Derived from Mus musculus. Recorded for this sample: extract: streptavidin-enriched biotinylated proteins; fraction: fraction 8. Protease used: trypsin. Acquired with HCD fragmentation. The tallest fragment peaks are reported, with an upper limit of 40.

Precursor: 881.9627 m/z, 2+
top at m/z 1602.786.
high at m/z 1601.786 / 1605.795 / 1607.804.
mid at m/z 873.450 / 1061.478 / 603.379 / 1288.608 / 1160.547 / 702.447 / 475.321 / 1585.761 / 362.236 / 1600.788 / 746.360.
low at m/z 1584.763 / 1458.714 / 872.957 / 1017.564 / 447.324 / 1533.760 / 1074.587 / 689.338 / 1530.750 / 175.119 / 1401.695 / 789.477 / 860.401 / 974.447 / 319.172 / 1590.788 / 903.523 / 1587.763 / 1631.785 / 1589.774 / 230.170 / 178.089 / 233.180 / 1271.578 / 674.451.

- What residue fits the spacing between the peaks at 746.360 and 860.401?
  The peaks are 114.041 apart, matching asparagine (N) with residue mass 114.043.

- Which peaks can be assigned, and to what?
  - 175.119: y1
- 319.172: y3
- 689.338: y6
- 746.360: y7
- 860.401: y8
- 974.447: y9
- 1061.478: y10
- 1160.547: y11
- 1288.608: y12
- 1401.695: y13
- 362.236: b1
- 475.321: b2
- 603.379: b3
- 702.447: b4
- 789.477: b5
- 903.523: b6
- 1017.564: b7
- 1074.587: b8
- 1271.578: y12-NH3
- 447.324: a2
- 674.451: a4
- 872.957: p-H2O^2
- 873.450: p-NH3^2

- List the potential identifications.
  [TMTpro]-GIQVSNNGPC[Carbamidomethyl]LGSR
P(correct): 99%

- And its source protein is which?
  Long-chain-fatty-acid--CoA ligase 1 (Acsl1, P41216), residues 100 to 113.

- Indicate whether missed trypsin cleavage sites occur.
  Missed cleavages: none.

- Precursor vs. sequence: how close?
  The m/z should be 881.9631 in theory, so the error is -0.5 ppm.

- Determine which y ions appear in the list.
  y1, y3, y6, y7, y8, y9, y10, y11, y12 and y13.